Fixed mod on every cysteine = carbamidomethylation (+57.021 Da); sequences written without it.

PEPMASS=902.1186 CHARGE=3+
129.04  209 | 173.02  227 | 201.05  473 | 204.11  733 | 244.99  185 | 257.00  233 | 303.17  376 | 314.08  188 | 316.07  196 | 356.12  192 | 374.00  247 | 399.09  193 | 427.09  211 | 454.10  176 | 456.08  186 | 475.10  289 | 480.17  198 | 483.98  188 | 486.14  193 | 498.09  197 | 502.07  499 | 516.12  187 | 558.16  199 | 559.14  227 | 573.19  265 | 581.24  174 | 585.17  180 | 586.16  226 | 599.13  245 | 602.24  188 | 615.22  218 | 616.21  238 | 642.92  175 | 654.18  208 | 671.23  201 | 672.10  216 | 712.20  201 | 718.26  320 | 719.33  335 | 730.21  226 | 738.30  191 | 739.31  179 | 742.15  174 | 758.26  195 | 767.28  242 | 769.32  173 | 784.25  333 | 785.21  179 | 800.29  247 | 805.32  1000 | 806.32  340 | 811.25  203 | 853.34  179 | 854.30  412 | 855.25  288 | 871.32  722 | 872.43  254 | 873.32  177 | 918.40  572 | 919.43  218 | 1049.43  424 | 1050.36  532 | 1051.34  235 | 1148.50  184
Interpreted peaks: 129.04 (y1-H2O), 173.02 (a2), 201.05 (b2), 204.11 (y2), 303.17 (y3), 314.08 (b3), 356.12 (y4-H2O), 475.10 (y5), 498.09 (b5-H2O), 516.12 (b5), 615.22 (b6), 718.26 (y7), 800.29 (b8), 805.32 (y8), 806.32 (y8 M+1), 853.34 (b9-H2O), 854.30 (b9-NH3), 855.25 (b9-NH3 M+1), 871.32 (b9), 872.43 (b9 M+1), 918.40 (y9), 919.43 (y9 M+1), 1049.43 (y10), 1148.50 (y11)
Interpretation: AEISDVANAIIDGTDAVMLSNETAVGK
Confidence: confident, 99%
Share of listed intensity explained: 48% | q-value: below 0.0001 | Protein: Pyruvate kinase (Tery_2926, Q110I2) | Residues: 298-324 | Neutral mass: 2703.334 Da | Order taken from the database: A1-E2, S4-D5, A7-N8, I10-A16, N21-E22, T23-A24, G26-K27

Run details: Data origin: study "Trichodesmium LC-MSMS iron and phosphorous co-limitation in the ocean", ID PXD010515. Sample from Trichodesmium erythraeum IMS101. The sample: strain: IMS101. Digestion protease: trypsin. Acquired on Orbitrap Fusion. Low-resolution MS/MS; allow 0.5 m/z on fragment masses.